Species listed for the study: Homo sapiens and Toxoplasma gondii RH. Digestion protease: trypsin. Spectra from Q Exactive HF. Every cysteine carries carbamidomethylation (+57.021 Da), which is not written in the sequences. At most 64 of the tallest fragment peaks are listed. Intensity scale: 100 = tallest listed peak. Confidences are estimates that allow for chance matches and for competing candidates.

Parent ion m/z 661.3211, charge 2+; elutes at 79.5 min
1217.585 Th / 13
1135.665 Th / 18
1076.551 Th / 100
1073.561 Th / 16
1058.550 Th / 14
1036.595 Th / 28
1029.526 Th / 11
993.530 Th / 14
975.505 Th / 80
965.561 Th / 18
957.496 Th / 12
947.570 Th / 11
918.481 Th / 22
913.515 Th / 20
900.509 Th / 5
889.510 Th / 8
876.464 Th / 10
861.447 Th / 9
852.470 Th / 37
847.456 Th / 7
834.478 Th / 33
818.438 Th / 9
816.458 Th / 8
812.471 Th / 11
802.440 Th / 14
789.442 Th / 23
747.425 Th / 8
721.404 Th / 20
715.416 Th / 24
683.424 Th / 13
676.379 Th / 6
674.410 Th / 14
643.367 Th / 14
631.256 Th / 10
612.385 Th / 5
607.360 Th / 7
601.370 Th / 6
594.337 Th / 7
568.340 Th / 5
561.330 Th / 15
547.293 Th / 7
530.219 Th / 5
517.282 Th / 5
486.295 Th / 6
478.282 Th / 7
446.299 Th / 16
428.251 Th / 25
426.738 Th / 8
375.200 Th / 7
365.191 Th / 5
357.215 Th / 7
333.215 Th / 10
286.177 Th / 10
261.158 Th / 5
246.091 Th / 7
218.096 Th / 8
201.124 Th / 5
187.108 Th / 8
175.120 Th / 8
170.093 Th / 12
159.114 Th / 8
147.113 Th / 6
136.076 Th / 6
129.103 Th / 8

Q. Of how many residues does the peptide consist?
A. 12 residues.

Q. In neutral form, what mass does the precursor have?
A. 1320.628 Da, i.e. (m/z − 1.00728) × 2.

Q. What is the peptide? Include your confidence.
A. NMTGEDLDLSVK [99%]

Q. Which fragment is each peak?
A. y10 (1076.55), y9 (975.51), y7 (789.44), y8 (918.48), y4 (446.30), y5 (561.33), y6 (674.41), y10-H2O (1058.55), y9-H2O (957.50), y3 (333.22), a2 (218.10), y1-H2O (129.10), b2 (246.09), y1 (147.11)

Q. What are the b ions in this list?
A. b2.

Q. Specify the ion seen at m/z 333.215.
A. At m/z 333.215: y3, corresponding to the last 3 residues (SVK), charge 1+.

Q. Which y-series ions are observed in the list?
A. y1, y3, y4, y5, y6, y7, y8, y9 and y10.

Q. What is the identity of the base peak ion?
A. m/z 1076.551 = y10; the last 10 residues (TGEDLDLSVK), charge 1+.